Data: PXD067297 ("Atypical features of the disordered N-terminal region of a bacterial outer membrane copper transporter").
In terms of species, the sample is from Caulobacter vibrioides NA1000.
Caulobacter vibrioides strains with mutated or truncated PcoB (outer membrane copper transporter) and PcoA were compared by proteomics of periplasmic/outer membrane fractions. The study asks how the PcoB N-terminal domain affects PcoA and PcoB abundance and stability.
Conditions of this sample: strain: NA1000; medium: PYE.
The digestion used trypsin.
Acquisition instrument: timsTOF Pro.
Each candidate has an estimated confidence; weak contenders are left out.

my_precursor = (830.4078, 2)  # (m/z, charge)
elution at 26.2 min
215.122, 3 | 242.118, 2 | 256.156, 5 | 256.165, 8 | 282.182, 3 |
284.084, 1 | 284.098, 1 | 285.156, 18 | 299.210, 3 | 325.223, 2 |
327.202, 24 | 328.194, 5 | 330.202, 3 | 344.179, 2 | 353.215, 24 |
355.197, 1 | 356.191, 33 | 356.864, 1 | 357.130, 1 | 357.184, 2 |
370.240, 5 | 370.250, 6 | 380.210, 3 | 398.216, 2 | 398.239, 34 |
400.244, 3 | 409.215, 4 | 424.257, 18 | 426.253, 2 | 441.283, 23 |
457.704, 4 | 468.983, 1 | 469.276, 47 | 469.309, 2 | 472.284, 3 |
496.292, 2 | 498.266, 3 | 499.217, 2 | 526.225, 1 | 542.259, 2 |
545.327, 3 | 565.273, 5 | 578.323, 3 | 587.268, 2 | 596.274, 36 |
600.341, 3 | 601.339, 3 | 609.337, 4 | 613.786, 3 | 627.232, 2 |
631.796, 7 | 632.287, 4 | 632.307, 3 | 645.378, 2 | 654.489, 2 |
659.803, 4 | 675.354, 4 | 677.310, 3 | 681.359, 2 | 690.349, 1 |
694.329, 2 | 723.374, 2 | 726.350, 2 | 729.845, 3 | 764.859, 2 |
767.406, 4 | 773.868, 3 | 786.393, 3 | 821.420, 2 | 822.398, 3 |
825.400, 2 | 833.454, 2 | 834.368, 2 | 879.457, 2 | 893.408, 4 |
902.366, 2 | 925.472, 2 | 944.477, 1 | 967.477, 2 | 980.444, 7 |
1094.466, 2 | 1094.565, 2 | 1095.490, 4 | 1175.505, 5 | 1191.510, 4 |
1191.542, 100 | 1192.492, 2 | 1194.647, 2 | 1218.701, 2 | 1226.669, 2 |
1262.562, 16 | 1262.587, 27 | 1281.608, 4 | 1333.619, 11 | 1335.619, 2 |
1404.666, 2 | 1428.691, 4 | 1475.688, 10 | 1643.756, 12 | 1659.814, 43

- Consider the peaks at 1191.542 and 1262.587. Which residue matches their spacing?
  The gap amounts to 71.045; the matching residue is alanine (A) at residue mass 71.037.

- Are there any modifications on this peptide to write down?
  No, there is none to report.

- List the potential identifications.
  1) IAAAAAPNSAEQDAFGR (confidence 0.99)

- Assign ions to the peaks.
  256.165 = b3; 285.156 = AAAA internal; 299.210 = a4; 327.202 = b4; 398.239 = b5; 441.283 = a6; 469.276 = b6; 499.217 = PNSAE internal; 565.273 = y5; 587.268 = y11-H2O^2; 596.274 = y11^2; 631.796 = y12^2; 694.329 = y14-NH3^2; 729.845 = y15-NH3^2; 764.859 = y16-H2O^2; 767.406 = b9; 773.868 = y16^2; 821.420 = b10-NH3; 893.408 = y8; 967.477 = b11; 980.444 = y9; 1094.466 = y10; 1191.542 = y11; 1262.587 = y12; 1281.608 = b14; 1333.619 = y13; 1404.666 = y14; 1428.691 = b15; 1475.688 = y15; 1659.814 = p

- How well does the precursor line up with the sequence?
  Calculated m/z 830.4079 implies an error of -0.1 ppm.

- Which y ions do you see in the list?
  y5, y8, y9, y10, y11, y12, y13, y14, y15 and y16.

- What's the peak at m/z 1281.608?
  Peak m/z 1281.608 -> b14: the first 14 residues (IAAAAAPNSAEQDA), charge 1+.